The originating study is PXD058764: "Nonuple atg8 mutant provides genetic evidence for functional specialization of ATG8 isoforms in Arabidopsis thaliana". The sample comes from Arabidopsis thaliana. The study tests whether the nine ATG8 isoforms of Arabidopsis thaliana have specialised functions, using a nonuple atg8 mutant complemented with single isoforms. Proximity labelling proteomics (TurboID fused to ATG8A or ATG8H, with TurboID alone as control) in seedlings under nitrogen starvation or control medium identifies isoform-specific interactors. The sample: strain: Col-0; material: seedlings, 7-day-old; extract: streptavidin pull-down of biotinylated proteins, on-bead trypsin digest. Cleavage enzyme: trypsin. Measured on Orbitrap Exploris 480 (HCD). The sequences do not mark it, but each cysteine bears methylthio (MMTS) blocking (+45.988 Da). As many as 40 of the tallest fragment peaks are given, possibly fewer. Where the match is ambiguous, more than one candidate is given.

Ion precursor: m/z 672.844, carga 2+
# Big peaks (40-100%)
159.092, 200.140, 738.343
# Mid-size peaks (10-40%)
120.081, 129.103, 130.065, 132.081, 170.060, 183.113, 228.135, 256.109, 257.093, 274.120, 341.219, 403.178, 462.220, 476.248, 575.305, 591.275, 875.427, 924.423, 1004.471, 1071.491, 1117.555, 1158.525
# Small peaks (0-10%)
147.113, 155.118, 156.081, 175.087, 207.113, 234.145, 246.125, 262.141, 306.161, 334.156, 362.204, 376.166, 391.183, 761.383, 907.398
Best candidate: NLLENWLAEDK - almost certain
PTMs: none
Share of listed intensity explained: 47%
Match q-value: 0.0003
Neutral mass: 1343.673 Da
Fragment matches: 129.103 = y1-H2O+, 147.113 = y1+, 159.092 = W immonium, 200.140 = a2+, 228.135 = b2+, 262.141 = y2+, 341.219 = b3+, 391.183 = y3+, 462.220 = y4+, 575.305 = y5+, 761.383 = y6+, 875.427 = y7+, 1004.471 = y8+, 1117.555 = y9+